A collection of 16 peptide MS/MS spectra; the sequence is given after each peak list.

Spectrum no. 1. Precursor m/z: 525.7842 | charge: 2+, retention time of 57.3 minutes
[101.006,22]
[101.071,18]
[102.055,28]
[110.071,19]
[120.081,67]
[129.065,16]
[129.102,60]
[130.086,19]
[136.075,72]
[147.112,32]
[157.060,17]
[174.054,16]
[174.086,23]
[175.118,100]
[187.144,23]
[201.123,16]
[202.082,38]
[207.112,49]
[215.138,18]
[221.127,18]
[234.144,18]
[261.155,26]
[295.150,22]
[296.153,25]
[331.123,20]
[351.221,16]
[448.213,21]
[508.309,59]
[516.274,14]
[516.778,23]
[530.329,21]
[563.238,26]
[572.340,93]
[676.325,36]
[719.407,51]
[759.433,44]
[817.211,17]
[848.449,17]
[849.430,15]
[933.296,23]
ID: QYTQELIR [0.90]
Intensity explained: 24%
Bond coverage: 3 of 7
Species: Vibrio cholerae
Fragment assignments: 101.071 = a1, 102.055 = imm(E), 136.075 = imm(Y), 175.118 = y1, 516.778 = parent-H2O^2, 530.329 = y4, 759.433 = y6

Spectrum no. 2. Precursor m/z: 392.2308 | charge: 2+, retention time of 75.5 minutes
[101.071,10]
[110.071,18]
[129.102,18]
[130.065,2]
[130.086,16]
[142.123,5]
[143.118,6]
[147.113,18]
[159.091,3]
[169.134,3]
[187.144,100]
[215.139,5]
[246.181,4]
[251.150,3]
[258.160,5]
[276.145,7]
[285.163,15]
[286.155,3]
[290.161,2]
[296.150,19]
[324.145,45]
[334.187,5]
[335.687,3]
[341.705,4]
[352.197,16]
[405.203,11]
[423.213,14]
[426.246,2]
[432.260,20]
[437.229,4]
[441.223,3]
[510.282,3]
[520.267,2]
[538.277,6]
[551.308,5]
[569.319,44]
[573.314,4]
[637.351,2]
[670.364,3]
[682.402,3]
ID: LPFAHAK [0.90]
Intensity explained: 18%
Bond coverage: 4 of 6
Species: Vibrio cholerae
Fragment assignments: 110.071 = imm(H), 129.102 = y1-H2O, 130.086 = y1-NH3, 147.113 = y1, 335.687 = y6^2, 426.246 = y4, 573.314 = y5, 637.351 = b6, 670.364 = y6

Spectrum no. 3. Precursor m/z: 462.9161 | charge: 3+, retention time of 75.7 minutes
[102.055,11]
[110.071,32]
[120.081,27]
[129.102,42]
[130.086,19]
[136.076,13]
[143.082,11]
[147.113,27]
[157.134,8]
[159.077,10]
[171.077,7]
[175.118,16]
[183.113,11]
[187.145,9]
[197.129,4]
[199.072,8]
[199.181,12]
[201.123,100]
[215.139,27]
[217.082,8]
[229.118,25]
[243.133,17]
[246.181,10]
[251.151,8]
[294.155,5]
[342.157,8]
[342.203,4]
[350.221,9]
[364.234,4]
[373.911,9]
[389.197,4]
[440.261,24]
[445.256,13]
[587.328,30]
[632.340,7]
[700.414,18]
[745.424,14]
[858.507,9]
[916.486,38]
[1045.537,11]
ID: DLIESELFGHVK [0.99]
Intensity explained: 73%
Bond coverage: 8 of 11
Species: Vibrio cholerae
Fragment assignments: 102.055 = imm(E), 110.071 = imm(H), 120.081 = imm(F), 129.102 = y1-H2O, 130.086 = y1-NH3, 147.113 = y1, 199.072 = int(ES-H2O), 201.123 = a2, 215.139 = int(IE-CO), 217.082 = int(ES), 229.118 = b2, 243.133 = int(IE), 246.181 = y2, 294.155 = int(GHV), 342.157 = int(FGH), 342.203 = b3, 440.261 = y4, 587.328 = y5, 700.414 = y6, 916.486 = y8, 1045.537 = y9

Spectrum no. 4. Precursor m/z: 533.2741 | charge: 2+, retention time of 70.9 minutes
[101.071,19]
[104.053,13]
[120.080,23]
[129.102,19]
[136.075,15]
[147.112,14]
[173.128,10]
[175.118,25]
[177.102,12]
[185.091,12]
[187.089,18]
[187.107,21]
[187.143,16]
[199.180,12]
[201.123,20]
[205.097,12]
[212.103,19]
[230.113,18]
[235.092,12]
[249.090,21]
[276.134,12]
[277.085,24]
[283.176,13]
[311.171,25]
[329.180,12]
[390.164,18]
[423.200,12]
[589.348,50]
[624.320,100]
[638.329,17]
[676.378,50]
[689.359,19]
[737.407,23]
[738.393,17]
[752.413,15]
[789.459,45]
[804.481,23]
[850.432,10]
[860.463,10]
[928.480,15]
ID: M(ox)ELSPVFAR [0.99]
Intensity explained: 32%
Bond coverage: 4 of 8
Species: Vibrio cholerae
Fragment assignments: 104.053 = imm(M), 120.080 = imm(F), 175.118 = y1, 249.090 = a2, 277.085 = b2, 390.164 = b3, 589.348 = y5, 676.378 = y6, 789.459 = y7

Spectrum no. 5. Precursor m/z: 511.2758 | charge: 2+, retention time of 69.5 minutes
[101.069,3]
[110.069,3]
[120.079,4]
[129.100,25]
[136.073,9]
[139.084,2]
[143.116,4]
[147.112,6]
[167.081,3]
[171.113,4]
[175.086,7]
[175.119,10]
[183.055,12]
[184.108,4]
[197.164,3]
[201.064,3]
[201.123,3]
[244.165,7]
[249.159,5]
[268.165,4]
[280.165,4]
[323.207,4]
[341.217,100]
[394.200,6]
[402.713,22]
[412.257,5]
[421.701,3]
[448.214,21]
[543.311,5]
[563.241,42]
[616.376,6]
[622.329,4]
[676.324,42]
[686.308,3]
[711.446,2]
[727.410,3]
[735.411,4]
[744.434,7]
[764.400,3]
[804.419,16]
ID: GTQLNSVFR [0.90]
Intensity explained: 5%
Bond coverage: 3 of 8
Species: Vibrio cholerae
Fragment assignments: 120.079 = imm(F), 175.119 = y1, 622.329 = y5, 735.411 = y6

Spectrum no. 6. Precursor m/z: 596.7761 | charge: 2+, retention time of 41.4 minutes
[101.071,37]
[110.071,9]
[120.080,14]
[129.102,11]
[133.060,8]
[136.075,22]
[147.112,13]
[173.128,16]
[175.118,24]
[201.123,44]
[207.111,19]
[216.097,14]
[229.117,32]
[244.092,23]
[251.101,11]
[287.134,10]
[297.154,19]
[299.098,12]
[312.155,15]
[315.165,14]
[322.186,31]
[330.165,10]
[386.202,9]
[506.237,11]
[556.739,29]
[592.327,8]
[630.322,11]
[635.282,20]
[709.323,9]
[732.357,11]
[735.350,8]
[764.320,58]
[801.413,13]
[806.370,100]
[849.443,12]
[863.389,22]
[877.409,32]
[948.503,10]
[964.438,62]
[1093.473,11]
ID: VETVEEEMAR [0.99]
Intensity explained: 37%
Bond coverage: 7 of 9
Species: Vibrio cholerae
Fragment assignments: 175.118 = y1, 201.123 = a2, 229.117 = b2, 312.155 = b3-H2O, 330.165 = b3, 506.237 = y4, 635.282 = y5, 764.320 = y6, 863.389 = y7, 964.438 = y8, 1093.473 = y9

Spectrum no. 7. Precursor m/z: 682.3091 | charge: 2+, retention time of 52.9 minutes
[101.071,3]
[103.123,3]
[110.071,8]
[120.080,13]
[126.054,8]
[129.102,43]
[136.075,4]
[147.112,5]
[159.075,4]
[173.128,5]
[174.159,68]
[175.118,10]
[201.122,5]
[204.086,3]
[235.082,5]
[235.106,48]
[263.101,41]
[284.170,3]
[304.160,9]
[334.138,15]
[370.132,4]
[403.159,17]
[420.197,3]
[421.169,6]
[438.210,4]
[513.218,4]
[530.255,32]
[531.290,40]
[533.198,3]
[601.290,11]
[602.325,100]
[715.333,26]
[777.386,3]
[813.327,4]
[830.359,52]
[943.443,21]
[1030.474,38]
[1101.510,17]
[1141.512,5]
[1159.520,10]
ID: DFASIDNAPEER [0.99]
Intensity explained: 53%
Bond coverage: 9 of 11
Fragment assignments: 120.080 = imm(F), 159.075 = int(AS), 173.128 = int(SI-CO), 175.118 = y1, 201.122 = int(SI), 235.106 = a2, 263.101 = b2, 304.160 = y2, 334.138 = b3, 403.159 = b4-H2O, 421.169 = b4, 530.255 = y4, 601.290 = y5, 715.333 = y6, 813.327 = y7-NH3, 830.359 = y7, 943.443 = y8, 1030.474 = y9, 1101.510 = y10

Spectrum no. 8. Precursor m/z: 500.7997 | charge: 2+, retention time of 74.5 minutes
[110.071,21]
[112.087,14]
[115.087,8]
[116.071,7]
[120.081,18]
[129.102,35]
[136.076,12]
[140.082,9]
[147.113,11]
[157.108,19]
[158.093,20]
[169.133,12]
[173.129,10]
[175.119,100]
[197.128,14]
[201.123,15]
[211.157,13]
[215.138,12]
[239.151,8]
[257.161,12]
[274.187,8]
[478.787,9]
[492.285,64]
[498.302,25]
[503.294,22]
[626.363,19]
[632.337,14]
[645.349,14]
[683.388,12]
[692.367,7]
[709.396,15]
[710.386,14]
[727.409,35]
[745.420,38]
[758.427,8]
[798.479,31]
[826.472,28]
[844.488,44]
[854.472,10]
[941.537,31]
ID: RVIEQTVR [0.99]
Intensity explained: 68%
Bond coverage: 7 of 7
Species: Vibrio cholerae
Fragment assignments: 112.087 = imm(R-NH3), 157.108 = y1-H2O, 158.093 = y1-NH3, 173.129 = int(TV-CO), 175.119 = y1, 201.123 = int(TV), 239.151 = b2-NH3, 257.161 = y2-NH3, 274.187 = y2, 492.285 = parent-NH3^2, 498.302 = b4, 503.294 = y4, 626.363 = b5, 632.337 = y5, 709.396 = b6-H2O, 710.386 = b6-NH3, 727.409 = b6, 745.420 = y6, 798.479 = a7, 826.472 = b7, 844.488 = y7

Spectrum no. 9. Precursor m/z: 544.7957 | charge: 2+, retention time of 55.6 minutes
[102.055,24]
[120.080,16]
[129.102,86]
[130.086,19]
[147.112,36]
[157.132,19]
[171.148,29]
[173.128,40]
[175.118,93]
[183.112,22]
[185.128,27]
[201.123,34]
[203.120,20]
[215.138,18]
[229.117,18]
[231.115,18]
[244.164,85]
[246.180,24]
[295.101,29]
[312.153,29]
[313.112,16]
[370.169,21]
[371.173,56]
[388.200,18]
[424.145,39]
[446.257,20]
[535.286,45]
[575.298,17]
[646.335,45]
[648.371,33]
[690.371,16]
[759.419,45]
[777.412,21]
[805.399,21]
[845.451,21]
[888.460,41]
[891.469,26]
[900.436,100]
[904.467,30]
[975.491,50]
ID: LSELAEAEVK [0.99]
Intensity explained: 39%
Bond coverage: 8 of 9
Species: Vibrio cholerae
Fragment assignments: 102.055 = imm(E), 129.102 = y1-H2O, 130.086 = y1-NH3, 147.112 = y1, 173.128 = a2, 183.112 = b2-H2O, 201.123 = b2, 246.180 = y2, 312.153 = b3-H2O, 446.257 = y4, 575.298 = y5, 646.335 = y6, 759.419 = y7, 888.460 = y8, 975.491 = y9

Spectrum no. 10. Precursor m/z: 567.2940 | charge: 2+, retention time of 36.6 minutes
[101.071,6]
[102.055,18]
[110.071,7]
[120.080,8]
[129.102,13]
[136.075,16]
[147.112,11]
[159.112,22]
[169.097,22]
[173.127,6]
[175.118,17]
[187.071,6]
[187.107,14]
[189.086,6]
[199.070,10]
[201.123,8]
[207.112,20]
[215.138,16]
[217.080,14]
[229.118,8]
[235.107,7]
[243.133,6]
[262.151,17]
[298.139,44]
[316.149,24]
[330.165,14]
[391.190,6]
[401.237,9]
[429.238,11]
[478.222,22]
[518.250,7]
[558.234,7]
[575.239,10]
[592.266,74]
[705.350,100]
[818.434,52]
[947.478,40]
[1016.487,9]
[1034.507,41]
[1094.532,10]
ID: VSEIINSESR [0.99]
Intensity explained: 80%
Bond coverage: 9 of 9
Species: Vibrio cholerae
Fragment assignments: 102.055 = imm(E), 159.112 = a2, 169.097 = b2-H2O, 175.118 = y1, 187.107 = b2, 189.086 = int(SE-CO), 199.070 = int(SE-H2O), 215.138 = int(EI-CO), 217.080 = int(SE), 243.133 = int(EI), 262.151 = y2, 298.139 = b3-H2O, 316.149 = b3, 330.165 = int(SEI), 391.190 = y3, 401.237 = a4, 429.238 = b4, 478.222 = y4, 575.239 = y5-NH3, 592.266 = y5, 705.350 = y6, 818.434 = y7, 947.478 = y8, 1034.507 = y9

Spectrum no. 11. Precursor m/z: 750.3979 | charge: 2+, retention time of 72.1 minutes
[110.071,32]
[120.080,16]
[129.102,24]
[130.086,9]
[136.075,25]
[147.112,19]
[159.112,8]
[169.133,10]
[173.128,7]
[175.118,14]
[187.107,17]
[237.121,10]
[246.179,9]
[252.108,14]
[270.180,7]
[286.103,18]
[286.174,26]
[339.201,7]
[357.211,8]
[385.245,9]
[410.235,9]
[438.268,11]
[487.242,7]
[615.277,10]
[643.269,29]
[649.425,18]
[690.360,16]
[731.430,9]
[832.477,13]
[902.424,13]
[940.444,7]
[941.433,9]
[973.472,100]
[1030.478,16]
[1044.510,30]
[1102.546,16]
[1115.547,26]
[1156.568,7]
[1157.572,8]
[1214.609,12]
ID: SVVVAAPADSSPLMR [0.99]
Intensity explained: 44%
Bond coverage: 7 of 14
Species: Vibrio cholerae
Fragment assignments: 159.112 = a2, 175.118 = y1, 187.107 = b2, 270.180 = int(VVA), 286.174 = b3, 339.201 = int(VAAP), 385.245 = b4, 438.268 = b5-H2O, 487.242 = y9^2, 690.360 = y6, 973.472 = y9, 1044.510 = y10, 1115.547 = y11, 1214.609 = y12

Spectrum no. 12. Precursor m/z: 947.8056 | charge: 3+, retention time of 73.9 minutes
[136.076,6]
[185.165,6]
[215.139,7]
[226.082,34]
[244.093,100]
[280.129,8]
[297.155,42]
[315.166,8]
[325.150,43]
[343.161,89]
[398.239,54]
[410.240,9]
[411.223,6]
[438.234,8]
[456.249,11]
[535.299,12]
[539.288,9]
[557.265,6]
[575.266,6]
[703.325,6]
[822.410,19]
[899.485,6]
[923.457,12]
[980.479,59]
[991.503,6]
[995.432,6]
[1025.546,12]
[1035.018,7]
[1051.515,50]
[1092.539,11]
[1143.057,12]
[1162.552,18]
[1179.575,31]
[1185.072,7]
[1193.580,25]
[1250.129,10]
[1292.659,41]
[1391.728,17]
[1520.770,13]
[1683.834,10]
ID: ENVITTDSGLQYEVLQAGTGTEHPGPK [0.99]
Intensity explained: 85%
Bond coverage: 18 of 26
Species: Vibrio cholerae
Fragment assignments: 136.076 = imm(Y), 215.139 = int(IT), 226.082 = b2-H2O, 244.093 = b2, 315.166 = a3, 325.150 = b3-H2O, 343.161 = b3, 398.239 = y4, 438.234 = b4-H2O, 456.249 = b4, 535.299 = y5, 822.410 = y8, 923.457 = y9, 980.479 = y10, 991.503 = y19^2, 1035.018 = y20^2, 1051.515 = y11, 1092.539 = y21^2, 1143.057 = y22^2, 1162.552 = y12-NH3, 1179.575 = y12, 1185.072 = y23-NH3^2, 1193.580 = y23^2, 1250.129 = y24^2, 1292.659 = y13, 1391.728 = y14, 1520.770 = y15, 1683.834 = y16

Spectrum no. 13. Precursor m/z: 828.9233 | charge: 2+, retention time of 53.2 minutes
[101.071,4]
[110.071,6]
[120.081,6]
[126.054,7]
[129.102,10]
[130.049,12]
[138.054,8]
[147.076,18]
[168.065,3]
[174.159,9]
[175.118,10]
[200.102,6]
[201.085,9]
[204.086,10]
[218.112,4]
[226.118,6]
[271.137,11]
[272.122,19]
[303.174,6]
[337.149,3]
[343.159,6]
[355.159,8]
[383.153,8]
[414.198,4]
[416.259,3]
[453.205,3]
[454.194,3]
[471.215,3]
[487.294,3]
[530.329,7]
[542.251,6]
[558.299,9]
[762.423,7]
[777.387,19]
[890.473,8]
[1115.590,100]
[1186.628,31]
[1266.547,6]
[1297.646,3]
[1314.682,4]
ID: AEAAQAPQQQFAIQR [0.99]
Intensity explained: 66%
Bond coverage: 11 of 14
Species: Vibrio cholerae
Fragment assignments: 101.071 = imm(Q), 120.081 = imm(F), 175.118 = y1, 200.102 = int(AQ), 201.085 = b2, 226.118 = int(PQ), 271.137 = int(AAQ), 272.122 = b3, 303.174 = y2, 343.159 = b4, 416.259 = y3, 453.205 = b5-H2O, 454.194 = b5-NH3, 471.215 = b5, 487.294 = y4, 542.251 = b6, 558.299 = y9^2, 762.423 = y6, 890.473 = y7, 1115.590 = y9, 1186.628 = y10, 1297.646 = y11-NH3, 1314.682 = y11

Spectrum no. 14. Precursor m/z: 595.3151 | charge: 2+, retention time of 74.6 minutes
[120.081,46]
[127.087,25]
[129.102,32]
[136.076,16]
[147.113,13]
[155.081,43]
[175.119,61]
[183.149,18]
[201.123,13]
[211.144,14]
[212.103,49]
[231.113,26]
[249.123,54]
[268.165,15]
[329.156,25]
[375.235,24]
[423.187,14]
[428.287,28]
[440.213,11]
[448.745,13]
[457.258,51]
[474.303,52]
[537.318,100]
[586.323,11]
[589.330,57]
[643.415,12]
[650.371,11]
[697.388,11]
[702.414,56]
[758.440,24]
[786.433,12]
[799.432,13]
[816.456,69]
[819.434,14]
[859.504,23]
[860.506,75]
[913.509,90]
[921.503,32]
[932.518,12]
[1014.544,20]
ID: EFPNLDVSLR [0.99]
Intensity explained: 51%
Bond coverage: 7 of 9
Species: Vibrio cholerae
Fragment assignments: 120.081 = imm(F), 175.119 = y1, 201.123 = int(SL), 212.103 = int(PN), 249.123 = a2, 375.235 = y3, 440.213 = int(PNLD), 448.745 = y8-NH3^2, 457.258 = y8^2, 474.303 = y4, 589.330 = y5, 702.414 = y6, 799.432 = y7-NH3, 816.456 = y7, 913.509 = y8

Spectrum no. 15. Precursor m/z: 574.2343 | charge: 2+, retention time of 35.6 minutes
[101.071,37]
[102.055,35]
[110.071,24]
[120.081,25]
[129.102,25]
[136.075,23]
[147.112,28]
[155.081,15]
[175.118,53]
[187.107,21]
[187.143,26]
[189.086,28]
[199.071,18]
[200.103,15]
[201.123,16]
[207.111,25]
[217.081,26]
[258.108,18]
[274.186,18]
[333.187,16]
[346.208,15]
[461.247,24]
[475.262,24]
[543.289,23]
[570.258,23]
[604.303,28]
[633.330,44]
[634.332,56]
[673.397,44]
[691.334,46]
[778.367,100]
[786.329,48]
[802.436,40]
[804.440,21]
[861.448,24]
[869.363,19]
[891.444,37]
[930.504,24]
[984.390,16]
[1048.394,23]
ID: VDM(ox)SEFM(ox)EK [0.90]
Intensity explained: 19%
Bond coverage: 4 of 8
Species: Vibrio cholerae
Fragment assignments: 102.055 = imm(E), 120.081 = imm(F), 129.102 = y1-H2O, 147.112 = y1, 187.107 = a2, 570.258 = y4, 786.329 = y6, 1048.394 = y8

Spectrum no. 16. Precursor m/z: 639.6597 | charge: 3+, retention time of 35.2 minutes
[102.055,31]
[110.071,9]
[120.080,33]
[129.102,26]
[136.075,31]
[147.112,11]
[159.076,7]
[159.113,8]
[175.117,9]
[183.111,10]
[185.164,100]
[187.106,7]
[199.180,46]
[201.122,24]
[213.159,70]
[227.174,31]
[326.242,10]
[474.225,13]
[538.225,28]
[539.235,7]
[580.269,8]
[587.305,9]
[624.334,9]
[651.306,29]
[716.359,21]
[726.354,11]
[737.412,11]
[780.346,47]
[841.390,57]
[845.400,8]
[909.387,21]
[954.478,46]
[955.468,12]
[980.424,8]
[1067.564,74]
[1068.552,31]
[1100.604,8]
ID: LLIGPEGGLSAEEIDM(ox)TR [0.90]
Intensity explained: 31%
Bond coverage: 8 of 17
Species: Vibrio cholerae
Fragment assignments: 102.055 = imm(E), 175.117 = y1, 199.180 = a2, 227.174 = b2, 474.225 = y4-CH4SO, 538.225 = y4, 587.305 = y5-CH4SO, 651.306 = y5, 737.412 = b8, 780.346 = y6, 909.387 = y7, 980.424 = y8

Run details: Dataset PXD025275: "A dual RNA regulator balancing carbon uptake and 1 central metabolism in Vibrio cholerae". Sample source (organism): Vibrio cholerae O1 biovar El Tor str. N16961. Co-immunoprecipitation proteomics to identify proteins binding the small protein VcdP in Vibrio cholerae. Wild-type cells carrying an empty vector control or a SPA-tagged VcdP over-expression plasmid were pulled down with anti-FLAG antibody, in three replicates each. Recorded for this sample: material: cell lysate immunoprecipitate; genotype: wild type with empty vector control; treatment: anti-FLAG pull-down; medium: LB; time: mid-log phase. Proteins were proteolysed with trypsin. Instrument: Q Exactive Plus, HCD.